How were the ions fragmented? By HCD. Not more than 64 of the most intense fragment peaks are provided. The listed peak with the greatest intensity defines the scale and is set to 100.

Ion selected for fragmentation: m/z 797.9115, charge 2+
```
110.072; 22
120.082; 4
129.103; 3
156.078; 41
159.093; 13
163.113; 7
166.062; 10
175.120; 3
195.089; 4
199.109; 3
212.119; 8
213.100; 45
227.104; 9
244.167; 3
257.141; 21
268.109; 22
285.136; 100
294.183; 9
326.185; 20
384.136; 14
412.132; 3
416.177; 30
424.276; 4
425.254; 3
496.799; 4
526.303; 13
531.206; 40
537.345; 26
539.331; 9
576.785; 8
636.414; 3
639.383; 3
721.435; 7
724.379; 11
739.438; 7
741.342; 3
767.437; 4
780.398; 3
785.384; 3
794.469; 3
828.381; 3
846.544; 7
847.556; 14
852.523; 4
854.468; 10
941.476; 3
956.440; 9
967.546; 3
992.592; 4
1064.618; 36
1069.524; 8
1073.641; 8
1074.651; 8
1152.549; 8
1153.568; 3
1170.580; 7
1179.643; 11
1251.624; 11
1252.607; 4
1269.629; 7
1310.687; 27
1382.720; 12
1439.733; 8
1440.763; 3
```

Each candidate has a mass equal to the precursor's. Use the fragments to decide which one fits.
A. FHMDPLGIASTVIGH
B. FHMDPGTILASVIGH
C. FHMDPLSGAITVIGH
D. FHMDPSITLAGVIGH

Select C (FHMDPLSGAITVIGH). Matched fragment ions of the b and y series: 20 for A, 16 for B, 23 for C and 18 for D.

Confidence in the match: 0.99
Fragment matches: imm(H) = 110.072 | imm(F) = 120.082 | y1 = 156.078 | y2-H2O = 195.089 | y2 = 213.100 | a2 = 257.141 | b2 = 285.136 | y3 = 326.185 | HMD internal = 384.136 | b3 = 416.177 | y4 = 425.254 | y5 = 526.303 | b4 = 531.206 | b11-H2O++ = 576.785 | y6 = 639.383 | y14++ = 724.379 | b6 = 741.342 | y8 = 767.437 | b7 = 828.381 | y9 = 854.468 | b9 = 956.440 | y11 = 1064.618 | b10 = 1069.524 | b11-H2O = 1152.549 | b11 = 1170.580 | y12 = 1179.643 | b12-H2O = 1251.624 | b12 = 1269.629 | y13 = 1310.687 | b13 = 1382.720 | b14 = 1439.733